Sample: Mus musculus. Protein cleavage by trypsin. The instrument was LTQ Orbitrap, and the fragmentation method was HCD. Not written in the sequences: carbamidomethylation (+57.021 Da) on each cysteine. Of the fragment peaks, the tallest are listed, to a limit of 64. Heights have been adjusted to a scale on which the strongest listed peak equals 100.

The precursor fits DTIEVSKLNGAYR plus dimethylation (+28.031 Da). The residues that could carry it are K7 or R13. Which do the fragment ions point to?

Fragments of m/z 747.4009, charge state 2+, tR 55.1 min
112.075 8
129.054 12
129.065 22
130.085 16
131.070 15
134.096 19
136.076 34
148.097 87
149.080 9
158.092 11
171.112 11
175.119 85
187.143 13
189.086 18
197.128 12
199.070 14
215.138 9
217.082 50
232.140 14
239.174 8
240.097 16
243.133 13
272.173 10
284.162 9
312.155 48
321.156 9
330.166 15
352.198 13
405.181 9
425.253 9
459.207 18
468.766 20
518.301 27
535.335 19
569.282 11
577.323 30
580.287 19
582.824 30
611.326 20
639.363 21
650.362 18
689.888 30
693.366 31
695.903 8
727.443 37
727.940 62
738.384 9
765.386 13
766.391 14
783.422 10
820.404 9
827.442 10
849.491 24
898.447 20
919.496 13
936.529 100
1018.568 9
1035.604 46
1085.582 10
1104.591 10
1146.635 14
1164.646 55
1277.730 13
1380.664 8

The ions y1 at 175.119, y5 at 580.287 and y6 at 693.366 fit K7 and not R13. The modification is placed on K7, which gives DTIEVSK[+28.0313]LNGAYR.

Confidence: 0.90
Assignments: 129.07 -> int GA, 136.08 -> Imm-Y, 158.09 -> y1-NH3, 175.12 -> y1, 187.14 -> int TI-CO, 189.09 -> a2, 197.13 -> int TI-H2O, 199.07 -> b2-H2O, 215.14 -> int TI, 217.08 -> b2, 243.13 -> int IE, 312.16 -> b3-H2O, 321.16 -> y2-NH3, 330.17 -> b3, 425.25 -> y7++, 459.21 -> b4, 468.77 -> y8++, 518.30 -> y9++, 580.29 -> y5, 582.82 -> y10++, 639.36 -> y11++, 689.89 -> y12++, 693.37 -> y6, 783.42 -> b7-H2O, 849.49 -> y7, 919.50 -> y8-NH3, 936.53 -> y8, 1018.57 -> y9-NH3, 1035.60 -> y9, 1085.58 -> b10, 1146.64 -> y10-H2O, 1164.65 -> y10, 1277.73 -> y11